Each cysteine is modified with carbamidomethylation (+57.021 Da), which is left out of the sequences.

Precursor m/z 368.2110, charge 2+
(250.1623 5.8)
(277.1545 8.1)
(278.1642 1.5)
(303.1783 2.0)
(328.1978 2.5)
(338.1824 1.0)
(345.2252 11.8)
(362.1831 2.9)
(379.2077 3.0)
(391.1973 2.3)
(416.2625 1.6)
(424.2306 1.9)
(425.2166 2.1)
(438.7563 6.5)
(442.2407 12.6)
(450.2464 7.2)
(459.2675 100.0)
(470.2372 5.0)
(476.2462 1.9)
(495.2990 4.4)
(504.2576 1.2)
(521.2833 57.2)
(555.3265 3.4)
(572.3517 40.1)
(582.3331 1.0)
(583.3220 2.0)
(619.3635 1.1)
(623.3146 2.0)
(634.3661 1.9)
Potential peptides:
- TIAAFGR, high
Modified residues: none | Monoisotopic mass: 734.4075 Da | Precursor mass error: -0.1 ppm | Matched intensity: 25% | Bonds covered: 4 of 6 | Protein: Cyclic nucleotide-binding domain protein (MXAN_6249, Q1CYZ5) | Residues: 347-353 | Order not fixed by the main ion series: F5-R7
Fragment ions:
m/z 362.1831: y3-NH3
m/z 379.2077: y3
m/z 450.2464: y4
m/z 504.2576: y5-NH3
m/z 521.2833: y5
m/z 634.3661: y6

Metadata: The analysed material came from Myxococcus xanthus DK 1622. Peptides were generated by digestion with trypsin. MS2 spectra: HCD, acquired on Orbitrap Exploris 480.